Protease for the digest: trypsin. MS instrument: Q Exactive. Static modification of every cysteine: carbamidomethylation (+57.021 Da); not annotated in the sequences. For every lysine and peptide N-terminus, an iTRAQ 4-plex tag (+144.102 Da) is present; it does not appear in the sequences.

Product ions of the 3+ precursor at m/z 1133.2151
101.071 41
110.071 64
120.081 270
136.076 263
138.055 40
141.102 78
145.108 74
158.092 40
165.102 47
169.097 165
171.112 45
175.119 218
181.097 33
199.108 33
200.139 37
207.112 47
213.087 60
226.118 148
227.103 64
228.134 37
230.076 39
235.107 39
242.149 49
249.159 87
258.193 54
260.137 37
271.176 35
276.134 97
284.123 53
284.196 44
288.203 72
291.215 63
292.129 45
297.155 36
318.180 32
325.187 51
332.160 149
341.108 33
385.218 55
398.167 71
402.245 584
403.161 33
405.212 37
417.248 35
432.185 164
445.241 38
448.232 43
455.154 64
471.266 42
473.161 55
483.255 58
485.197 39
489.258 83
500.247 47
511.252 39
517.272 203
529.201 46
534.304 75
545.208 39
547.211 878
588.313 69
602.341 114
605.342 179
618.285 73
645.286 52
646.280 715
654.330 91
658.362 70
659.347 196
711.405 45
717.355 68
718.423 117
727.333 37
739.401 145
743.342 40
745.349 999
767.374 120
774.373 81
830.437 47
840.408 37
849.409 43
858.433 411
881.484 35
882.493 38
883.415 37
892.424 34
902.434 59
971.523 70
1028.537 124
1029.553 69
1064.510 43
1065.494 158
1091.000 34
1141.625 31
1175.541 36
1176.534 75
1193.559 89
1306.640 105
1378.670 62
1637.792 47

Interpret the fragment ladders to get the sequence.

For the precursor at m/z 1133.2151 in charge state 3+, the neutral mass is 3396.623 Da.

y ladder from the C-terminus, baseline water + proton = 19.018:
y1 175.119: +156.101 = R
y2 288.203: +113.084 = L/I
y3 402.245: +114.042 = N
y4 517.272: +115.027 = possibly D
y5 588.313: +71.041 = A
y6 659.347: +71.034 = A
y7 774.373: +115.026 = D
y8 902.434: +128.061 = Q
y9 1065.494: +163.060 = Y
y10 1193.559: +128.065 = Q
y11 1306.640: +113.081 = L/I
y ion 1637.792: +331.152 = residues not identified by this step
Last y ion to MH+: 1759.84 = residues not identified by this step

Stepping through the b ions from the N-terminus, beginning from a proton (1.007):
b1 260.137: +259.130 = D with the terminal +144.10
b3 432.185: +172.048 = a gap, perhaps D + G
b4 547.211: +115.026 = D
b5 646.280: +99.069 = V
b6 745.349: +99.069 = V
b7 858.433: +113.084 = L/I
b8 971.523: +113.090 = L/I
b9 1028.537: +57.014 = G
b10 1141.625: +113.088 = L/I

Between the cleavages of b 1141.625 and y 1637.792, by the precursor mass: 619.22 = residues not identified by this step

What the steps support is D<172.048>DVVLLGL<619.22><331.152>LQYQDAA<115.027>NLR; they leave the rest open. L is written for L/I.

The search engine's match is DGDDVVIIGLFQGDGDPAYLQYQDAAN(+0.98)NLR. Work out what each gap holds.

Gap 172.048 -> GD (172.048)
Gap 619.22 -> FQGDGD (619.224)
Gap 331.152 -> PAY (331.153)
Gap 115.027 -> N(+0.98) (115.027)
Calculated mass 3396.623 Da; observed 3396.623 Da.

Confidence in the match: very high
Assigned peaks: 101.071 imm. Q, 120.081 imm. F, 136.076 imm. Y, 141.102 internal PA-CO, 145.108 cleaved tag, 158.092 y1-NH3, 169.097 internal PA, 171.112 internal IG, 175.119 y1, 200.139 internal NL-CO, 207.112 internal AY-CO, 213.087 internal DP, 228.134 internal NL, 230.076 internal N(+0.98)N, 235.107 internal AY, 242.149 internal LQ, 260.137 b1, 271.176 y2-NH3, 276.134 internal FQ, 284.123 internal DPA, 284.196 internal IIG, 288.203 y2, 292.129 internal QY, 318.180 internal GLF, 332.160 internal PAY, 385.218 y3-NH3, 402.245 y3, 405.212 internal YLQ, 432.185 b3, 500.247 y4-NH3, 517.272 y4, 529.201 b4-H2O, 547.211 b4, 588.313 y5, 618.285 a5, 646.280 b5, 659.347 y6, 717.355 a6, 727.333 b6-H2O, 745.349 b6, 774.373 y7, 830.437 a7, 858.433 b7, 902.434 y8, 971.523 b8, 1028.537 b9, 1065.494 y9, 1141.625 b10, 1175.541 y10-H2O, 1176.534 y10-NH3, 1193.559 y10, 1306.640 y11, 1637.792 y14